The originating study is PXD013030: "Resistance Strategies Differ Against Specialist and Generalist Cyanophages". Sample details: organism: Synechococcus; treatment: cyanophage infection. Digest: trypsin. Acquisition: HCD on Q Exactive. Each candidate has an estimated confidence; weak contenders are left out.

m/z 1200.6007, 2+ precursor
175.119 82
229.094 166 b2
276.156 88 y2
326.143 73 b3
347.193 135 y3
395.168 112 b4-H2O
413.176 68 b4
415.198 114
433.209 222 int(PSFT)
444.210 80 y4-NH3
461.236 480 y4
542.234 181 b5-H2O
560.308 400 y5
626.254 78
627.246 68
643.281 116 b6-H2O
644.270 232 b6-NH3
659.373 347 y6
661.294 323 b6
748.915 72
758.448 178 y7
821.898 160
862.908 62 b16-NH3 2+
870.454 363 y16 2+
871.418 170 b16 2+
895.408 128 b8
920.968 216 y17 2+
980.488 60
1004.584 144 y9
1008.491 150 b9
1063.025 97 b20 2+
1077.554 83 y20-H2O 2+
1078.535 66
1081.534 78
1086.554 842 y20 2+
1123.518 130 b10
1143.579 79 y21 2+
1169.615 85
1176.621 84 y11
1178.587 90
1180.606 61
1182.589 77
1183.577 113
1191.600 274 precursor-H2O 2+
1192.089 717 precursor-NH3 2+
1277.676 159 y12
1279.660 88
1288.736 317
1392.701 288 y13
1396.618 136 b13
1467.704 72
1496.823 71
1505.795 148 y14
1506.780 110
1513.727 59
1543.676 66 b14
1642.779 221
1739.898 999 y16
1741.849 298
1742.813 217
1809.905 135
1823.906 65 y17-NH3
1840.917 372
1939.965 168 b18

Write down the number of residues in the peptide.
Residue count: 22.

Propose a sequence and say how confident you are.
1. NNPSFTPHLDTGDFVVVVNAEK: 0.99

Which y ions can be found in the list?
y2, y3, y4, y5, y6, y7, y9, y11, y12, y13, y14, y16, y17, y20 and y21.

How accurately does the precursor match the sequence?
theoretical_mz=1200.5951; error=+4.6 ppm.

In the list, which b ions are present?
b2, b3, b4, b6, b8, b9, b10, b13, b14, b16, b18 and b20.

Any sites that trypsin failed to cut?
No site was missed.